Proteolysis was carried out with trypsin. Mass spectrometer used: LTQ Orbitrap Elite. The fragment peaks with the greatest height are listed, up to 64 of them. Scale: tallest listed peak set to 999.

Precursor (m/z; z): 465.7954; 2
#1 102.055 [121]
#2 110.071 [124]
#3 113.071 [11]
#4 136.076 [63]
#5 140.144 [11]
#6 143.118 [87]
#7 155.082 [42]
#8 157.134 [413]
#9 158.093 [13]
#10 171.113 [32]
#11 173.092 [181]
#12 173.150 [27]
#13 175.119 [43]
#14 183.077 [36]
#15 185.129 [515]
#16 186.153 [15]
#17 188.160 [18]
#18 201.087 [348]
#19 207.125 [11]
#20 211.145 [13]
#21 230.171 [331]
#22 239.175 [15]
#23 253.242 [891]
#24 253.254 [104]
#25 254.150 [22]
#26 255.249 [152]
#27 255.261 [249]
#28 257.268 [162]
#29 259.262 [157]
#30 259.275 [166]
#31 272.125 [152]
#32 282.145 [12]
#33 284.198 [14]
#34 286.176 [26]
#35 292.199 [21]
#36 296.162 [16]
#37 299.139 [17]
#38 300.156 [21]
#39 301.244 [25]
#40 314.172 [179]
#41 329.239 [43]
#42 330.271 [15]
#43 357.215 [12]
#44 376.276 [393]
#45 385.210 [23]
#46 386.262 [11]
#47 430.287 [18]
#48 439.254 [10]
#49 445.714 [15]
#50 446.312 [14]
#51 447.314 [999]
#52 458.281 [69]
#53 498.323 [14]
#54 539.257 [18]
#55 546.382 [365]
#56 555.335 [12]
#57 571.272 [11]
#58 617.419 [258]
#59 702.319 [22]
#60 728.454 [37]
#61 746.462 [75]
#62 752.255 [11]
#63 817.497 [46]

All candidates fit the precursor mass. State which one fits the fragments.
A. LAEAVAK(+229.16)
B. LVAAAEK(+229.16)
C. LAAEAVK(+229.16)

Choose A, LAEAVAK(+229.16). Tally of matched b and y ions: 9 for A, 3 for B and 6 for C.

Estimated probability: 99%
What each peak is: 102.055 = imm E | 143.118 = int(AV-CO) | 157.134 = a2 | 171.113 = int(AV) | 173.092 = int(AE-CO) | 183.077 = int(AE-H2O) | 185.129 = b2 | 201.087 = int(AE) | 230.171 = whole tag | 272.125 = int(AEA) | 282.145 = int(EAV-H2O) | 286.176 = a3 | 296.162 = b3-H2O | 300.156 = int(EAV) | 314.172 = b3 | 357.215 = a4 | 376.276 = y1 | 385.210 = b4 | 430.287 = y2-NH3 | 447.314 = y2 | 546.382 = y3 | 617.419 = y4 | 728.454 = y5-H2O | 746.462 = y5 | 817.497 = y6